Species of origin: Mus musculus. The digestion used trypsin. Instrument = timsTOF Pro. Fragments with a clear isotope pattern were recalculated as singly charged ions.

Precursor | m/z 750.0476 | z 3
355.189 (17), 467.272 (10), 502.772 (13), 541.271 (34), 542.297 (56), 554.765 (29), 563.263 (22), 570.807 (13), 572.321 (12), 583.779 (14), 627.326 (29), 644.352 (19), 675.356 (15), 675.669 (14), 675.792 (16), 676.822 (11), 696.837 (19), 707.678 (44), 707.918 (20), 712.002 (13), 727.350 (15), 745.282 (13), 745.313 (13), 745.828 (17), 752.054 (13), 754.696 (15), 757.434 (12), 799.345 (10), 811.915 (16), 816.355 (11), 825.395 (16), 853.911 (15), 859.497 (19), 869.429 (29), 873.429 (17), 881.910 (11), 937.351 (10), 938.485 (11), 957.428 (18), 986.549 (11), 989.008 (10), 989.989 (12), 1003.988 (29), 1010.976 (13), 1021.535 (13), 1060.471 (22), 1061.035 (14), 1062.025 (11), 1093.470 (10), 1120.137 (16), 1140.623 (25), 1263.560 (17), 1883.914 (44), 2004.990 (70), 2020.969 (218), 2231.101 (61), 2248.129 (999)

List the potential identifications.
KVHFDTQDHGPQTITGLEPK 99%

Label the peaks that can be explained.
m/z 542.297: y10++
m/z 554.765: b9++
m/z 570.807: y11++
m/z 627.326: b5
m/z 644.352: y6
m/z 757.434: y7
m/z 873.429: b16-NH3++
m/z 938.485: b17++
m/z 986.549: y9
m/z 1010.976: y18++
m/z 1140.623: y11
m/z 1883.914: y17
m/z 2004.990: b18
m/z 2020.969: y18
m/z 2248.129: p

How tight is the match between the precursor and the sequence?
A theoretical m/z of 750.0501 puts the error at -3.3 ppm.